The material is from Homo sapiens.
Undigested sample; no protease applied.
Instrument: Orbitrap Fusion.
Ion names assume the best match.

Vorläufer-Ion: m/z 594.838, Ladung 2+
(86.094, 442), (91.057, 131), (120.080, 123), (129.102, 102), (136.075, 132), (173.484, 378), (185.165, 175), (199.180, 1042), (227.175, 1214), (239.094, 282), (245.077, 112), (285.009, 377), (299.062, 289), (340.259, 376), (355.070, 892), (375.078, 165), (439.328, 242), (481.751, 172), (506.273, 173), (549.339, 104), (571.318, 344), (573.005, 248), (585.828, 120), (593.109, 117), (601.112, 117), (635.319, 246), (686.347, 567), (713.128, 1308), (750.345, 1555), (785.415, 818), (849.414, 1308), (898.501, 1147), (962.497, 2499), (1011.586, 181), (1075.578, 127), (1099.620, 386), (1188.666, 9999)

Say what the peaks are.
86.094 -> imm(L/I); 199.180 -> a2+; 227.175 -> b2+; 340.259 -> b3+; 439.328 -> b4+; 481.751 -> y8++; 506.273 -> y4+; 571.318 -> y5-CH4SO+; 585.828 -> precursor-H2O++; 635.319 -> y5+; 686.347 -> y6-CH4SO+; 750.345 -> y6+; 785.415 -> y7-CH4SO+; 849.414 -> y7+; 898.501 -> y8-CH4SO+; 962.497 -> y8+; 1011.586 -> y9-CH4SO+; 1075.578 -> y9+; 1099.620 -> b9+; 1188.666 -> precursor+

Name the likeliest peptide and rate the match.
ILLVDEIM(ox)RA - confident, 99%

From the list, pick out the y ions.
y4, y5, y6, y7, y8 and y9.

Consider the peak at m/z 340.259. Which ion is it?
The identity of the m/z 340.259 peak is b3+: the first 3 residues (ILL), charge 1+.

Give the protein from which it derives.
T-complex protein 1 subunit zeta (CCT6A, P40227), residues 515 to 524; it is shared, with other genes numbering 1.